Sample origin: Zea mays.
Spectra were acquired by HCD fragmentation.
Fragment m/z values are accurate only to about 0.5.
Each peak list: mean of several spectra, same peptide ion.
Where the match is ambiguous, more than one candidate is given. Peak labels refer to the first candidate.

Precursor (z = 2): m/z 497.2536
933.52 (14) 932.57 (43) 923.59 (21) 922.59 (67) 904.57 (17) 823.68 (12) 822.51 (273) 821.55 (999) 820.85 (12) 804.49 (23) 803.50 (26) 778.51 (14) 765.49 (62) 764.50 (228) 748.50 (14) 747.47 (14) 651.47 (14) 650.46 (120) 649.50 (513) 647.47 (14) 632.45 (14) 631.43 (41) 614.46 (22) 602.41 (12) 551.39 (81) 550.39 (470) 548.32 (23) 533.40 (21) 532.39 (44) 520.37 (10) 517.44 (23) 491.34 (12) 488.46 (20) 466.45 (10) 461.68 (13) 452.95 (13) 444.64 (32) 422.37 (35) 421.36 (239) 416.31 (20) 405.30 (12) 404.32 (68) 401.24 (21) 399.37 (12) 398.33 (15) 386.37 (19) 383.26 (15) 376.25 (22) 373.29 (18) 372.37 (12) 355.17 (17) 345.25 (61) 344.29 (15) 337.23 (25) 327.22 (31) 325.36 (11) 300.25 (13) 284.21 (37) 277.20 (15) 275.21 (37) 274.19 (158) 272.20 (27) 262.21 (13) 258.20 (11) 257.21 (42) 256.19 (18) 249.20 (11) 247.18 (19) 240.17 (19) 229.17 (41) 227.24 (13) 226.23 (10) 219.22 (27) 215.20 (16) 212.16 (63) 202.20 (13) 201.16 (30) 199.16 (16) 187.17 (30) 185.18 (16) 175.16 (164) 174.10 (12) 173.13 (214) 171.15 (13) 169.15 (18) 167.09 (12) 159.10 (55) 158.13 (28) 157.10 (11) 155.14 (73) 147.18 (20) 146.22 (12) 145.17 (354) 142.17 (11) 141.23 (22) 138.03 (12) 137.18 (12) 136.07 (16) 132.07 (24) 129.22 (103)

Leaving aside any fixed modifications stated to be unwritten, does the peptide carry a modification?
No.

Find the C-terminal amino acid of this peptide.
Arginine (R).

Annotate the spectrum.
145.17 -> a2, 155.14 -> b2-H2O, 158.13 -> y1-NH3, 173.13 -> b2, 175.16 -> y1, 212.16 -> b3-H2O, 257.21 -> y2-NH3, 274.19 -> y2, 327.22 -> b4-H2O, 345.25 -> b4, 404.32 -> y3-NH3, 405.30 -> y3-NH3 M+1, 421.36 -> y3, 422.37 -> y3 M+1, 488.46 -> prec-H2O^2+, 532.39 -> y4-H2O, 550.39 -> y4, 551.39 -> y4 M+1, 631.43 -> y5-H2O, 649.50 -> y5, 650.46 -> y5 M+1, 764.50 -> y6, 765.49 -> y6 M+1, 803.50 -> y7-H2O, 821.55 -> y7, 822.51 -> y7 M+1, 922.59 -> y8, 923.59 -> y8 M+1

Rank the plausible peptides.
#1 ATGDVEFVR, probability 0.99

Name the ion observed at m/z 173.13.
You are looking at b2 at m/z 173.13, which corresponds to the first 2 residues (AT), charge 1+.

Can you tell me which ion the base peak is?
At m/z 821.55 the ion is y7, which denotes the last 7 residues (GDVEFVR), charge 1+.